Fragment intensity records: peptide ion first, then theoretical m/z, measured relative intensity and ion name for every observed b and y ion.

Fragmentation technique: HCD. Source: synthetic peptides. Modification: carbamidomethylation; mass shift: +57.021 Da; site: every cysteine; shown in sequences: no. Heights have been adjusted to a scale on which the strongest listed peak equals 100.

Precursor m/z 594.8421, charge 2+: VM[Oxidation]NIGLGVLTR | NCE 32
#1 175.119;6 y1
#2 247.111;38 b2
#3 276.167;4 y2
#4 361.154;34 b3
#5 389.251;9 y3
#6 474.238;7 b4
#7 488.319;3 y4
#8 531.260;1 b5
#9 545.341;28 y5
#10 658.425;11 y6
#11 715.446;100 y7
#12 828.530;17 y8
#13 942.573;58 y9
#14 1089.609;1 y10

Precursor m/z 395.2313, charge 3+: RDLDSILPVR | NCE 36
#1 175.119;47 y1
#2 186.124;11 y3 2+
#3 272.135;12 b2
#4 274.187;12 y2
#5 371.240;100 y3
#6 385.219;10 b3
#7 484.324;36 y4
#8 500.246;71 b4
#9 587.278;61 b5
#10 597.408;2 y5
#11 684.440;1 y6
#12 700.362;14 b6

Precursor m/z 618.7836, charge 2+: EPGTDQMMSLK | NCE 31
#1 147.113;83 y1
#2 227.103;2 b2
#3 260.197;32 y2
#4 347.229;66 y3
#5 477.225;5 y8 2+
#6 478.269;54 y4
#7 554.262;46 y10 2+
#8 609.310;49 y5
#9 737.368;51 y6
#10 852.395;100 y7
#11 953.443;12 y8
#12 1010.465;71 y9
#13 1107.517;2 y10

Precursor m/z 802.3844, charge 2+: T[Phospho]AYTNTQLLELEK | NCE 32
#1 147.113;19 y1
#2 253.058;5 b2
#3 276.155;18 y2
#4 389.239;25 y3
#5 416.122;10 b3
#6 518.282;31 y4
#7 594.827;2 y10 2+
#8 631.366;24 y5
#9 676.359;2 y11 2+
#10 872.509;16 y7
#11 973.556;28 y8
#12 1087.599;37 y9
#13 1188.647;100 y10
#14 1351.710;10 y11
#15 1422.747;9 y12

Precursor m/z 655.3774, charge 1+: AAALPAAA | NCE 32
#1 143.081;9 b2
#2 161.092;3 y2
#3 214.119;51 b3
#4 232.129;5 y3
#5 327.203;7 b4
#6 329.182;100 y4
#7 424.255;4 b5
#8 442.266;6 y5
#9 495.293;4 b6
#10 566.330;4 b7

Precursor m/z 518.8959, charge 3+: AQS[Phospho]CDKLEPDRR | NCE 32
#1 166.114;55 y2 2+
#2 175.119;18 y1
#3 200.103;31 b2
#4 272.154;74 y4 2+
#5 331.220;25 y2
#6 336.675;11 y5 2+
#7 367.101;3 b3
#8 393.217;10 y6 2+
#9 457.264;34 y7 2+
#10 514.778;17 y8 2+
#11 543.300;17 y4
#12 594.793;100 y9 2+
#13 678.292;23 y10 2+
#14 1224.460;3 b10

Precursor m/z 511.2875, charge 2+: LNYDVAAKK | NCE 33
#1 147.113;29 y1
#2 228.134;71 b2
#3 275.208;28 y2
#4 346.245;24 y3
#5 391.198;4 b3
#6 397.724;8 y7 2+
#7 417.282;37 y4
#8 454.745;14 y8 2+
#9 506.225;5 b4
#10 516.350;44 y5
#11 631.377;59 y6
#12 676.330;1 b6
#13 794.441;100 y7
#14 908.484;58 y8

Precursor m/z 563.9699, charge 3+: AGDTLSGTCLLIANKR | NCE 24
#1 129.066;6 b2
#2 244.093;9 b3
#3 345.140;9 b4
#4 417.257;1 y3
#5 458.225;7 b5
#6 488.294;4 y4
#7 494.292;2 y8 2+
#8 544.816;2 y9 2+
#9 545.257;2 b6
#10 573.327;24 y10 2+
#11 601.378;5 y5
#12 616.843;100 y11 2+
#13 673.385;46 y12 2+
#14 714.462;3 y6
#15 723.909;28 y13 2+
#16 781.422;22 y14 2+
#17 809.933;18 y15 2+
#18 987.577;1 y8

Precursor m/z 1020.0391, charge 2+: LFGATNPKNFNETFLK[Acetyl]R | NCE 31
#1 175.119;18 y1
#2 261.160;7 b2
#3 318.181;26 b3
#4 345.224;7 y2
#5 458.309;11 y3
#6 604.309;6 b6
#7 706.425;15 y5
#8 718.388;46 y11 2+
#9 775.410;7 y12 2+
#10 825.934;5 y13 2+
#11 861.452;5 y14 2+
#12 889.963;22 y15 2+
#13 949.510;22 y7
#14 963.497;22 y16 2+
#15 1096.579;31 y8
#16 1210.621;65 y9
#17 1435.769;100 y11
#18 1549.812;17 y12